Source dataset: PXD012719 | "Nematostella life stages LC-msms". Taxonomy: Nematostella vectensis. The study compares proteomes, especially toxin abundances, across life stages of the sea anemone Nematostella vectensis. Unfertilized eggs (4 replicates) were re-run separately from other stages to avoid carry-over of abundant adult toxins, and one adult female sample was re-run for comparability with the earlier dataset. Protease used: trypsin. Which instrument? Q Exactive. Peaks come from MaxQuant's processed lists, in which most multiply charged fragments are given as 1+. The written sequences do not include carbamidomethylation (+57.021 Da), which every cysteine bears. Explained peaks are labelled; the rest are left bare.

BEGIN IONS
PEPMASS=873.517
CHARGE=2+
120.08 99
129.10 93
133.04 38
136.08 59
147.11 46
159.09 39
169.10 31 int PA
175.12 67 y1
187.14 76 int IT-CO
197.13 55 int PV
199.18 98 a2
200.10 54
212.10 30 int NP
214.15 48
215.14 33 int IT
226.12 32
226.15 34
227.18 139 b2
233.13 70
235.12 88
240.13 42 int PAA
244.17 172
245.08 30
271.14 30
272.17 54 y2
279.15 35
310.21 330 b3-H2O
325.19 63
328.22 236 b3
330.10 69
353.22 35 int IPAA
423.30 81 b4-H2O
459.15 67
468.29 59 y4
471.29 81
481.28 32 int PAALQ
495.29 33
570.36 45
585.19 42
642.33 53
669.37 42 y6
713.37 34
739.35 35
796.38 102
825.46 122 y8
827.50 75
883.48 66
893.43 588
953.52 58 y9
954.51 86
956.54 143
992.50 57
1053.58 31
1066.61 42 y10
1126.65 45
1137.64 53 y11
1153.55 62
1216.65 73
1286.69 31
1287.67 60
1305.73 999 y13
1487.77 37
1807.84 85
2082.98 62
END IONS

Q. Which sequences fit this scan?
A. IITIPAALQGVSNPVPR (99%)

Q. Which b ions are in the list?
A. b2 and b3.